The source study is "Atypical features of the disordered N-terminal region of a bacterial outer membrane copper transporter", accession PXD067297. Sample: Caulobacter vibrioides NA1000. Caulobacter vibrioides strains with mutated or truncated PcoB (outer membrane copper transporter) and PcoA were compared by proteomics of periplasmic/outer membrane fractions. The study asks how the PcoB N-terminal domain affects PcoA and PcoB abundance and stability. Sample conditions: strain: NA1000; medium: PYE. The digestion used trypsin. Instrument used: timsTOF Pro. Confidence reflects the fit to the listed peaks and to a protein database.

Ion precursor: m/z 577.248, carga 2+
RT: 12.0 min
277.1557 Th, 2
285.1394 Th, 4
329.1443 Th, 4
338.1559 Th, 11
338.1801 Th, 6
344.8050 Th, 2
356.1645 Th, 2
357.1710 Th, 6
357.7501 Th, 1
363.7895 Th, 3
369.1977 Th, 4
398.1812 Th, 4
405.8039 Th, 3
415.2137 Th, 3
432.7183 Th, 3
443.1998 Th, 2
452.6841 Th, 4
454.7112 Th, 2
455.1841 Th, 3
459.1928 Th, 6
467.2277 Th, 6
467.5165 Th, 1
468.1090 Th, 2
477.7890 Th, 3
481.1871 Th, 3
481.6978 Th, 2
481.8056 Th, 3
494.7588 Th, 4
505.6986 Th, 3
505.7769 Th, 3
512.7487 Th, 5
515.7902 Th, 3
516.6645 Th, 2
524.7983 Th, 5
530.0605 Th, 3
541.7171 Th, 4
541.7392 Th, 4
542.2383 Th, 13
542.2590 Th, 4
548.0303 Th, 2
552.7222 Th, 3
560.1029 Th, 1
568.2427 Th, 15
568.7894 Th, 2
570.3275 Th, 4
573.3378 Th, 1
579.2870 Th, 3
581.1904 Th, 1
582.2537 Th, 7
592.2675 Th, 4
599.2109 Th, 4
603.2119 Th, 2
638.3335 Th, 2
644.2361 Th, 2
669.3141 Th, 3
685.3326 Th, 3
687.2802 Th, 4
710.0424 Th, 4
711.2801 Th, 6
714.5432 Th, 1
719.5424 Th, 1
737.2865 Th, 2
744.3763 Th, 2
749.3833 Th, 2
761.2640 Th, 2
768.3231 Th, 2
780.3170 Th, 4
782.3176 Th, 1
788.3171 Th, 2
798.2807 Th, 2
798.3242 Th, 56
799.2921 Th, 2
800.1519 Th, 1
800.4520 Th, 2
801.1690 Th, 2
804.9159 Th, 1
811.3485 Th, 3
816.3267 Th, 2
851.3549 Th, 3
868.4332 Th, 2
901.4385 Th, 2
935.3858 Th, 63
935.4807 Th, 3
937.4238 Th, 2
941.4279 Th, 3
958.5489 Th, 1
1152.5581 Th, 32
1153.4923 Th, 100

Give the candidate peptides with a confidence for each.
AFHSEDEYR
Confidence: 99%

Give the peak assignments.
{"338.1559": "b3-H2O", "338.1801": "y2", "443.1998": "b4", "459.1928": "y7-H2O^2", "467.2277": "y3", "481.1871": "b8-H2O^2", "541.7392": "y8^2", "568.2427": "parent-H2O^2", "582.2537": "y4", "687.2802": "b6", "780.3170": "y6-H2O", "798.3242": "y6", "816.3267": "b7", "935.3858": "y7", "1153.4923": "parent"}

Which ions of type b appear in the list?
b4, b6 and b7.

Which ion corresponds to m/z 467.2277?
The peak at m/z 467.2277 is assigned to y3, which represents the last 3 residues (EYR), charge 1+.

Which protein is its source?
Dihydroorotase (CCNA_00392, A0A0H3C5S1), residues 179 to 187.

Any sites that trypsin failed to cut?
It has none.